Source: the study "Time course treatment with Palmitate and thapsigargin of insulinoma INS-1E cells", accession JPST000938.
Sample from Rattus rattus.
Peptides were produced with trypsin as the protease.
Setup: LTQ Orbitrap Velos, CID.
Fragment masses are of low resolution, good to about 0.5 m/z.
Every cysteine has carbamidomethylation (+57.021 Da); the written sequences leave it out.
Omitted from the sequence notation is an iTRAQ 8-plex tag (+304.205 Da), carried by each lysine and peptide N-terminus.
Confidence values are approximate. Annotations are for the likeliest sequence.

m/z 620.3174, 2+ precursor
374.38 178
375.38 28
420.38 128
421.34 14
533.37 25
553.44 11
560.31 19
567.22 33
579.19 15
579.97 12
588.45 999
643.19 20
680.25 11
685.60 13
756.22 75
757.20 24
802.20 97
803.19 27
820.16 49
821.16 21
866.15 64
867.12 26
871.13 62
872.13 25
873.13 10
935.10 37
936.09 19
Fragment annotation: y3 (374.38) | b1 (420.38) | b2 (533.37) | y3 isotope (375.38) | b1 isotope (421.34)
Likeliest peptide: DLM[Oxidation]ADAQR
Confidence: 99%
Molecular formula: C43[13C]7H86N15[15N]O18S; Monoisotopic mass: 1238.6232 Da; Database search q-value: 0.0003; Source protein: Arylsulfatase A (Arsa, F7FF93); Measured neutral mass: 1238.620 Da